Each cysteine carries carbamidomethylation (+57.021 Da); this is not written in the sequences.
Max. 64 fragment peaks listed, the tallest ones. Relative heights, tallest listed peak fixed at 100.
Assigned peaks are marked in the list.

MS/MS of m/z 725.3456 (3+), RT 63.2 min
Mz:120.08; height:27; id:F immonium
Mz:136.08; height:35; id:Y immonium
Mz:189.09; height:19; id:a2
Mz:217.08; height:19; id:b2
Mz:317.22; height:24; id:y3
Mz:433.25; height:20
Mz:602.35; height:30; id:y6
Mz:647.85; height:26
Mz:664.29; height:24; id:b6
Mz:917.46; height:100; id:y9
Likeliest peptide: SESFNVYTTDLGEEGIDLGK
Confidence: highly likely
Other possibilities: none
Modifications: none | Explained intensity: 86% | Cleavages seen: 5 of 19 | From protein: Cell cycle response regulator CtrA (ctrA, Q9ZHS1) | Residues: 22-41 | Measured neutral mass: 2173.015 Da | Stretches of unproven order: S1-E2, S3-V6, Y7-L11, G12-E14, G15-D17, L18-K20

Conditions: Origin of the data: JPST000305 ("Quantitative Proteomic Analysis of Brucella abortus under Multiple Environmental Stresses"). Organism(s): Brucella abortus. The sample: strain: 104-M; material: cells. Digested with trypsin. Mass spectrometer used: Q Exactive.